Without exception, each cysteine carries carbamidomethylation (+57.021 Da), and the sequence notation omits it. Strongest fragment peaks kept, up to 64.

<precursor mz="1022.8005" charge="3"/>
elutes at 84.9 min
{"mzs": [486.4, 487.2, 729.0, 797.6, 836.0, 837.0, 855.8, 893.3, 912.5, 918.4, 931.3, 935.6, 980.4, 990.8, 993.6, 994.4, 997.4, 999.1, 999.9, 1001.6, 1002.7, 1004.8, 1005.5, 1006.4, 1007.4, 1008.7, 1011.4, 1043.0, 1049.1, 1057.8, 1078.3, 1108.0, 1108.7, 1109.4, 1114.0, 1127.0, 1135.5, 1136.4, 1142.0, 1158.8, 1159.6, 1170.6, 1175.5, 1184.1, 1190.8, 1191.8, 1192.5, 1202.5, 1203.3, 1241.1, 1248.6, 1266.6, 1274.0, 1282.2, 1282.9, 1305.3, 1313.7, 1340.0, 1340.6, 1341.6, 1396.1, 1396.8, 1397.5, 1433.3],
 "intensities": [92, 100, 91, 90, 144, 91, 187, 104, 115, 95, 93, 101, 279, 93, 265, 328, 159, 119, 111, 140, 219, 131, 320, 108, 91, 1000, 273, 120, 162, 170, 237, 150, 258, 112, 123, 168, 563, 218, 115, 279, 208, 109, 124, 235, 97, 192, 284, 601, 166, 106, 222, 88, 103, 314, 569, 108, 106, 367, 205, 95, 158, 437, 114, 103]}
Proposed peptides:
* QFLDCSTTQSDLTLCEGFSEALKQCK (highly likely)
Modified residues: only the fixed ones | Intensity explained: 24% | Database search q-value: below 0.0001 | Protein match: Coiled-coil-helix-coiled-coil-helix domain containing 10 (Chchd10, Q7TNL9) | Protein positions: 104-129 | Neutral mass: 3065.380 Da | Residues whose order the peaks leave open: S10-L12, T13-L14, C15-K26
Annotation: y12++ at 729.0, y14++ +TL at 836.0, y17++ +SDL at 993.6, y18++ +Q at 1057.8, y19++ +T at 1108.0, y20++ +T at 1158.8, y21++ +S at 1202.5, y22++ +C at 1282.2, y23++ +D at 1340.0, y24++ +L at 1396.1, y24+++ at 931.3, y25+++ +F at 980.4, b4-NH3+ at 487.2

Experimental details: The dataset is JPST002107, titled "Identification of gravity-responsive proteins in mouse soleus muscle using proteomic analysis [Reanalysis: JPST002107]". Sample source (organism): Mus musculus. Experimental condition: strain: C57BL/6J; material: soleus muscle; treatment: hypergravity. The protein sample was treated with trypsin for digestion. The peptides were measured on LTQ Orbitrap Elite. Expect fragment mass errors of up to 0.5 m/z.